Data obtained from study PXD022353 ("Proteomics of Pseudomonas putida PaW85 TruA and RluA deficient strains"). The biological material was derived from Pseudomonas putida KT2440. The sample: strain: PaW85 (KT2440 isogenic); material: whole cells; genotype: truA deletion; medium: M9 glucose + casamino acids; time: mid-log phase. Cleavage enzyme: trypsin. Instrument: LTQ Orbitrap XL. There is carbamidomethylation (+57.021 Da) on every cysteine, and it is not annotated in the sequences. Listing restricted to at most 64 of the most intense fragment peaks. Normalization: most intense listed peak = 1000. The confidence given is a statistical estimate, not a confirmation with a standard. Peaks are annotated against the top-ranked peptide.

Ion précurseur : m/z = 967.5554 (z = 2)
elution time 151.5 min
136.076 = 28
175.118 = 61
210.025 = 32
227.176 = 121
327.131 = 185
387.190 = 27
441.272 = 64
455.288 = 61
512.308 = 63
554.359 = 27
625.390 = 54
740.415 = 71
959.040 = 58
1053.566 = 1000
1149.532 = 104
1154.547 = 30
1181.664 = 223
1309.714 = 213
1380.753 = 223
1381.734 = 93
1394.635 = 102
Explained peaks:
y1: 175.12
b2: 227.18
b8++: 441.27
b4: 455.29
b5: 554.36
b6: 625.39
y13++: 740.42
prec-NH3++: 959.04
y9: 1053.57
y10: 1181.66
y11: 1309.71
y12: 1380.75
Peptide call: LLVEVAQKPELLNQPSR (confidence 80%) / LLIDVAQKPELLNQPSR (confidence 10%)
The evidence is split between these peptides.
Observed mass: 1933.096 Da